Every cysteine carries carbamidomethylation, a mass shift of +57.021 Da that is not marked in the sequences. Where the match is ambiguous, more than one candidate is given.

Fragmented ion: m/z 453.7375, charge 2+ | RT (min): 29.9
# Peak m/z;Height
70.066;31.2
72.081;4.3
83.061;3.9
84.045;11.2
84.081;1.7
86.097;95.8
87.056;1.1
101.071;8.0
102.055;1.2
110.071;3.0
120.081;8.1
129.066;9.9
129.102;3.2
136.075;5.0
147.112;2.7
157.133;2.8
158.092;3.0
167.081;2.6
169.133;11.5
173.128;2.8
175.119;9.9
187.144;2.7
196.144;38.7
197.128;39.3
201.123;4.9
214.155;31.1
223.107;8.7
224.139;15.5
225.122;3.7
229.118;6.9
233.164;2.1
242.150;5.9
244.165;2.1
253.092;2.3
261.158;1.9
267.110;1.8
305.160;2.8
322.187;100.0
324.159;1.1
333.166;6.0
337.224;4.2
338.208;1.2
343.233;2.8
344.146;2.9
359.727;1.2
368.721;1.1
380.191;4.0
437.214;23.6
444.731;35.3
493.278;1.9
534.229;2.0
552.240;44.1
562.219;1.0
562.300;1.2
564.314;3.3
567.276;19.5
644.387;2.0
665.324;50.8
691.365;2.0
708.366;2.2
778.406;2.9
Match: QILDDFR
Certainty: 0.99
Mods: none; Formula: C40H63N11O13; Precursor mass error: -0.3 ppm; Explained intensity: 70%; Backbone bonds with an ion: 6 of 6; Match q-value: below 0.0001; From protein: dolichyl-diphosphooligosaccharide--protein glycotransferase (NEZAVI_LOCUS9864, A0A9P0MS63); Taxon: Nezara viridula; Precursor neutral mass: 905.460 Da
Explained peaks:
ion	m/z
y2	322.187
imm L/I	86.097
y5	665.324
y4	552.240
precursor-H2O++	444.731
a2	214.155
y3	437.214
b5-H2O	567.276
b2-H2O	224.139
imm Q-NH3	84.045
y1	175.119
imm F	120.081
a1	101.071
internal LD	229.118
y5++	333.166
b2	242.150
internal LD-CO	201.123
b3-H2O	337.224
b2-NH3	225.122
y1-NH3	158.092
y6	778.406
internal LDD	344.146
y2-NH3	305.160
y4-H2O	534.229
b3-NH3	338.208
y5-H2O++	324.159

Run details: Origin (species): Nezara viridula. The sample: material: salivary glands; sex and stage: mature female; extract: soluble protein extract, trypsin digest. Proteolytic enzyme: trypsin. Instrument | Q Exactive Plus.